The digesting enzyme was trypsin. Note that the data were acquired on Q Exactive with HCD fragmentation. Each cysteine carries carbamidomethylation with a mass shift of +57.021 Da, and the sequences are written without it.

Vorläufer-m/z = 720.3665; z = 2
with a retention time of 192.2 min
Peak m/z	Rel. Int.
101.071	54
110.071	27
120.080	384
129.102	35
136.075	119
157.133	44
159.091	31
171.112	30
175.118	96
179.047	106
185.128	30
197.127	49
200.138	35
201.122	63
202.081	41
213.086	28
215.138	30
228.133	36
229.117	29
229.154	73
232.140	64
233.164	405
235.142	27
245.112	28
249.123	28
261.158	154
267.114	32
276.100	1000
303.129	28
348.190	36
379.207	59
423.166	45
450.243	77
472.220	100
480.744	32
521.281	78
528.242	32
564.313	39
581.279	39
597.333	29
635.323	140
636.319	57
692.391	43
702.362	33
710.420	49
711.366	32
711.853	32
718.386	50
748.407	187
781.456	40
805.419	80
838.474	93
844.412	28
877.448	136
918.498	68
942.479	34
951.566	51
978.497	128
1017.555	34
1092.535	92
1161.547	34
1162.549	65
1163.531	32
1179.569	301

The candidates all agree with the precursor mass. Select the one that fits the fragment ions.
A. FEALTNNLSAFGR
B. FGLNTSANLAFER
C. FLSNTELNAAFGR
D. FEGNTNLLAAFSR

C, that is, FLSNTELNAAFGR. Compare the matched b and y ions: 4 for A, 1 for B, 13 for C and 1 for D.

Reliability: high, 99%
Peak annotations:
  120.080 imm F
  175.118 y1
  200.138 int LN-CO
  201.122 int LS
  202.081 int SN
  228.133 int LN
  232.140 y2
  233.164 a2
  261.158 b2
  303.129 int SNT
  348.190 b3
  379.207 y3
  450.243 y4
  480.744 y9-H2O^2+
  521.281 y5
  581.279 y11-H2O^2+
  635.323 y6
  711.366 precursor-H2O^2+
  711.853 precursor-NH3^2+
  748.407 y7
  877.448 y8
  978.497 y9
  1092.535 y10
  1162.549 y11-NH3
  1179.569 y11